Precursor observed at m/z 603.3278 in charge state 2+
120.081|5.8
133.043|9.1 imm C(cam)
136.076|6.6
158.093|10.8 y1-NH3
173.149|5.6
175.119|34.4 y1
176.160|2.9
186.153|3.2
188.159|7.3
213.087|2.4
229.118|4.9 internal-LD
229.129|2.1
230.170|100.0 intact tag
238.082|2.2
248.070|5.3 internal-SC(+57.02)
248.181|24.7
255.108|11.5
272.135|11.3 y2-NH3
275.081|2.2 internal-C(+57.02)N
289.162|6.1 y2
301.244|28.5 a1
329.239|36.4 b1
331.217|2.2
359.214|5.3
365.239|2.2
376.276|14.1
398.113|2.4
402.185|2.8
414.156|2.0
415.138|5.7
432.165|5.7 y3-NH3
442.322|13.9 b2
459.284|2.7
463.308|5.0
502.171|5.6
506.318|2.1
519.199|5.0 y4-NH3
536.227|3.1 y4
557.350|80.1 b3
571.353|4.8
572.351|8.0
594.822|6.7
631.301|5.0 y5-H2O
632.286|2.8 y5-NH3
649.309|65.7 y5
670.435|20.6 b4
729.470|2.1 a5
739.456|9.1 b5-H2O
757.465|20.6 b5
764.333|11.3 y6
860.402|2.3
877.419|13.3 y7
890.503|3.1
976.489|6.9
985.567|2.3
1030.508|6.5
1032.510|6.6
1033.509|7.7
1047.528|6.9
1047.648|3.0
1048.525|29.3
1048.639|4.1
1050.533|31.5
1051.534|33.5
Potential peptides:
1. (+229.16)-VLDLSC(+57.02)NR	99%
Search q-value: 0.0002
Measured neutral mass: 1204.641 Da
Order not shown by the fragments: none

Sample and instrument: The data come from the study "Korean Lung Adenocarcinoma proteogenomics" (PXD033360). The sample material stems from Homo sapiens. Conditions of this sample: material: lung tissue; clinical group: never-smoker lung adenocarcinoma without EGFR or ALK alteration; extract: tryptic peptides, high-pH reversed-phase fraction, global proteome; fraction: 4. The digest was prepared with trypsin. Spectra were acquired by HCD fragmentation; the instrument was Q Exactive.